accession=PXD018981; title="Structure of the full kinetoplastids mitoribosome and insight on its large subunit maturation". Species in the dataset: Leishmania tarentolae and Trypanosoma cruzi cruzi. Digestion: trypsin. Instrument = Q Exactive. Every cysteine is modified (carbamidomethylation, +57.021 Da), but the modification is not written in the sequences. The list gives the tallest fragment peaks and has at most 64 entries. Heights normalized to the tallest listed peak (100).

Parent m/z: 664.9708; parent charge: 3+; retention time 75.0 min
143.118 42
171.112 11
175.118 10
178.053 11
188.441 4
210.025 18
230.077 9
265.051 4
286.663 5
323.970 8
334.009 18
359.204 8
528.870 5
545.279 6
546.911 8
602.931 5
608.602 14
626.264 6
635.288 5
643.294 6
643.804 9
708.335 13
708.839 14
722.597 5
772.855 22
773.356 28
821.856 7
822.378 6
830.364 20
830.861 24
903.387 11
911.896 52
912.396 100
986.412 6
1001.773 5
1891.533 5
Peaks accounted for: 175.118 = y1, 359.204 = y3, 545.279 = y4, 708.335 = y5, 822.378 = y6, 643.804 = y11^2, 772.855 = y13^2, 830.364 = y14^2, 911.896 = y15^2, 171.112 = b2, 643.294 = b12^2, 635.288 = y11-17^2, 821.856 = y14-17^2, 903.387 = b8-17, 143.118 = a2, 773.356 = y13^2+i, 830.861 = y14^2+i, 912.396 = y15^2+i
Putative peptide: AVYDEEGRGGHNYWPSR
Match probability: 99%
Precursor error: +1.6 ppm
Share of listed intensity explained: 71%
Bonds covered: 9 of 16
Measured neutral mass: 1991.891 Da